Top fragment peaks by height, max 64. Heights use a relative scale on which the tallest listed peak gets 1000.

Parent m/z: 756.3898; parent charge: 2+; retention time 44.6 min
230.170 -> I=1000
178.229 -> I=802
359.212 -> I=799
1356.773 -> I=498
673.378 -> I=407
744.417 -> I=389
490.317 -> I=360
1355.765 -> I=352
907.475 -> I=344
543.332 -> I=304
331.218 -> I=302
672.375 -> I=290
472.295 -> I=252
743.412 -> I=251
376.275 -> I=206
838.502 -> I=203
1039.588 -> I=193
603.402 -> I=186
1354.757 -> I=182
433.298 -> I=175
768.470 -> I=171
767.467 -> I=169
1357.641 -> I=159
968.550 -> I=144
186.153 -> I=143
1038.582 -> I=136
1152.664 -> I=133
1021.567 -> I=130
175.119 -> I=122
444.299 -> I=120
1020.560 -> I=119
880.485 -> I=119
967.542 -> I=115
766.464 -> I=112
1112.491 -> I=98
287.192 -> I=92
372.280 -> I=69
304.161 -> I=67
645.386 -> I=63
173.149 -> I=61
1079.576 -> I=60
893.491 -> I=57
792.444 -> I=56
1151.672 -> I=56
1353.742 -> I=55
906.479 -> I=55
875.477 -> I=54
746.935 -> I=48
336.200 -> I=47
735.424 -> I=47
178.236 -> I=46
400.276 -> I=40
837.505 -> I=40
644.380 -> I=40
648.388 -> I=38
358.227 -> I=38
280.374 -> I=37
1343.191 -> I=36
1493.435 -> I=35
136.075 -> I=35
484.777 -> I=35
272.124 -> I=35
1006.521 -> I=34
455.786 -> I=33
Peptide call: [+229.1629]-GIFTSGTWEER [0.90]
Calculated monoisotopic mass: 1510.7619 Da
Share of listed intensity explained: 17%
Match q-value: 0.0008
Protein's organism: Rattus norvegicus
Observed mass: 1510.765 Da
Fragment matches:
175.119,y_1
304.161,y_2
1112.491,y_9
287.192,b_1
400.276,b_2
648.388,b_4
735.424,b_5
792.444,b_6
893.491,b_7
1079.576,b_8
875.477,b_7-H2O
372.280,a_2
230.170,whole tag
Probable second peptide in the scan: [+229.1629]-EIAEAYLGGK[+229.1629]/2 at m/z 754.94, with y_1 376.275, y_2 433.298, b_2 472.295, y_3 490.317, b_3 543.332, y_4 603.402, b_4 672.375, b_5 743.412, y_5 766.464, y_6 837.505, b_6 906.479

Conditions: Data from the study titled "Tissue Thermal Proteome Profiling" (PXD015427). Source organism: Rattus norvegicus. Thermal proteome profiling is applied to tissues from animals dosed with the histone deacetylase inhibitor panobinostat, and to whole blood, to map proteome-wide thermal stability and organ-specific target and off-target engagement. Samples heated across a temperature range are multiplexed with TMT10 labels, so each run holds several temperature points. Enzymatic digestion was performed using trypsin. The measurements used Q Exactive as the mass spectrometer and HCD for fragmentation.